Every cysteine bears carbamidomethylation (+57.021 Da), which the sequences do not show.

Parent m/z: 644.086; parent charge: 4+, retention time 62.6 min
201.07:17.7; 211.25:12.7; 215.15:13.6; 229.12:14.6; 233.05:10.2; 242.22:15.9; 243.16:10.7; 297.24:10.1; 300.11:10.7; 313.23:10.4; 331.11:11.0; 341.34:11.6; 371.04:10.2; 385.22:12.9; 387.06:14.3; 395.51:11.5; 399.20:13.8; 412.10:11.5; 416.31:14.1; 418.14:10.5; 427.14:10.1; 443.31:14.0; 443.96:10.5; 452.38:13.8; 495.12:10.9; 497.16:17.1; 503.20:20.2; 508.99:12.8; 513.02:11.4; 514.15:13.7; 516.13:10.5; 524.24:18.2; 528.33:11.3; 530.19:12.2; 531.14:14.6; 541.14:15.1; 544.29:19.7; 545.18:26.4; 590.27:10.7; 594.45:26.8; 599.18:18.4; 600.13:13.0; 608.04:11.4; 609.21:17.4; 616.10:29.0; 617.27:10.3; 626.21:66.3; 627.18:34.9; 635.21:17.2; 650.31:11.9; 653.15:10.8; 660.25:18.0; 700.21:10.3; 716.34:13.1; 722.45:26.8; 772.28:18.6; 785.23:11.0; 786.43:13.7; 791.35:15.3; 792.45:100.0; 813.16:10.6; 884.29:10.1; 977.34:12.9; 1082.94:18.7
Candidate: AQPISFAHHLLAYFWMLERDK (confidence 99%)
Modifications: none | Formula: C122H177N31O29S | Theoretical neutral mass: 2572.3049 Da | Intensity explained: 28% | Cleavages seen: 6 of 20 | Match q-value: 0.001 | Protein: Argininosuccinate lyase (argH, O34858)
Marked peaks: y3 at 418.14, y5 at 660.25, y6 at 791.35, y7 at 977.34, b3 at 297.24, b5 at 497.16, y4-NH3 at 530.19, b6-H2O at 626.21, y19+++ or y12++ at 792.45, b6-H2O isotope at 627.18

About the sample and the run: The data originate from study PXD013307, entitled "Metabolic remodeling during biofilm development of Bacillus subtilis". The sample was taken from Bacillus subtilis subsp. subtilis NCIB 3610 = ATCC 6051 = DSM 10. Conditions of this sample: strain: NCIB 3610; material: pellicle biofilm cells; time: 32 h. The proteins had been digested by trypsin. These are HCD spectra. Expect fragment mass errors of up to 0.5 m/z.